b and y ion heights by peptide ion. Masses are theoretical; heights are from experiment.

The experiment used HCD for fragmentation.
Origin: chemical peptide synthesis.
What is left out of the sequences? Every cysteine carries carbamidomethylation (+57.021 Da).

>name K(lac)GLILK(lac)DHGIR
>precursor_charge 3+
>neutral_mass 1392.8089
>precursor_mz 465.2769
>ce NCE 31
n|mz|Intensity|Ion
1|175.12|345|y1
2|241.65|186|y4^2
3|258.14|350|b2
4|288.20|64|y2
5|299.16|53|y5^2
6|345.22|317|y3
7|371.23|539|b3
8|399.22|191|y6^2
9|455.76|697|y7^2
10|482.28|340|y4
11|484.31|184|b4
12|512.30|551|y8^2
13|525.30|16|b8^2
14|568.84|216|y9^2
15|597.35|999|y10^2
16|797.43|378|y6
17|910.51|470|y7
18|1023.59|87|y8
//

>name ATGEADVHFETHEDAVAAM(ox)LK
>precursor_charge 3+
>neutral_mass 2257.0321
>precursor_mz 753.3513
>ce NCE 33
n|mz|Intensity|Ion
1|147.11|663|y1
2|173.09|999|b2
3|230.11|141|b3
4|260.20|598|y2
5|359.16|390|b4
6|407.23|395|y3
7|430.19|96|b5
8|478.27|446|y4
9|545.22|181|b6
10|549.31|782|y5
11|550.77|253|y10^2
12|601.30|269|y11^2
13|644.29|111|b7
14|648.29|123|b12^2
15|648.37|350|y6
16|665.82|76|y12^2
17|712.81|153|b13^2
18|719.41|367|y7
19|739.35|454|y13^2
20|770.32|524|b14^2
21|781.35|246|b8
22|805.84|427|b15^2
23|807.88|916|y14^2
24|834.44|583|y8
25|855.37|299|b16^2
26|857.42|386|y15^2
27|890.89|328|b17^2
28|914.93|337|y16^2
29|926.41|158|b18^2
30|928.42|85|b9
31|950.45|808|y17^2
32|963.48|663|y9
33|1014.97|70|y18^2
34|1043.48|792|y19^2
35|1057.46|228|b10
36|1094.00|63|y20^2
37|1100.54|248|y10
38|1158.51|147|b11
39|1201.59|305|y11
40|1330.63|235|y12
41|1477.70|291|y13
42|1610.67|80|b15
43|1614.76|50|y14
//

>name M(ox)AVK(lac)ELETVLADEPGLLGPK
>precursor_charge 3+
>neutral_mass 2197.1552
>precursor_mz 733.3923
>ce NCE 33
n|mz|Intensity|Ion
1|147.11|294|y1
2|219.08|168|b2
3|301.19|384|y3
4|324.16|69|b5^2
5|341.22|109|y7^2
6|414.27|233|y4
7|445.22|100|b7^2
8|495.74|105|b8^2
9|518.26|138|b4
10|647.31|312|b5
11|681.43|999|y7
12|760.39|198|b6
13|810.47|182|y8
14|889.43|272|b7
15|925.50|822|y9
16|990.48|260|b8
17|996.54|819|y10
18|1109.62|395|y11
//

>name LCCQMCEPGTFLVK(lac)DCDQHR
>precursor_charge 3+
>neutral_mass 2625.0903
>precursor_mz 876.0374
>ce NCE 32
n|mz|Intensity|Ion
1|175.12|999|y1
2|312.18|121|y2
3|440.24|310|y3
4|774.37|99|y12^2
5|822.89|28|y13^2
6|887.41|62|y14^2
7|898.90|63|b14^2
8|1030.44|17|y7
9|1242.59|19|y9
10|1490.71|51|y11
11|1547.73|24|y12
//

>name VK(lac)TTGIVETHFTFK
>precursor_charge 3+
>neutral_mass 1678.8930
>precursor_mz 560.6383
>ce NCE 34
n|mz|Intensity|Ion
1|147.11|374|y1
2|201.12|122|b3^2
3|294.18|199|y2
4|300.19|601|b2
5|340.18|78|y5^2
6|390.71|114|y6^2
7|395.23|225|y3
8|401.24|142|b3
9|455.23|37|y7^2
10|502.29|12|b4
11|504.76|145|y8^2
12|542.30|450|y4
13|559.31|167|b5
14|589.81|168|y10^2
15|640.34|158|y11^2
16|672.39|136|b6
17|679.36|295|y5
18|690.86|97|y12^2
19|771.46|24|b7
20|780.40|500|y6
21|790.92|44|y13^2
22|909.45|817|y7
23|1008.51|999|y8
24|1121.60|98|y9
25|1178.62|425|y10
26|1279.67|166|y11
27|1380.72|49|y12
//

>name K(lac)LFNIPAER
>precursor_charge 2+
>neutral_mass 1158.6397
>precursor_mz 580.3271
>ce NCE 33
n|mz|Intensity|Ion
1|175.12|180|y1
2|304.16|13|y2
3|314.21|180|b2
4|375.20|60|y3
5|461.28|108|b3
6|472.25|511|y4
7|575.32|42|b4
8|585.34|119|y5
9|688.40|26|b5
10|699.38|302|y6
11|785.46|6|b6
12|846.45|999|y7
13|959.53|219|y8
//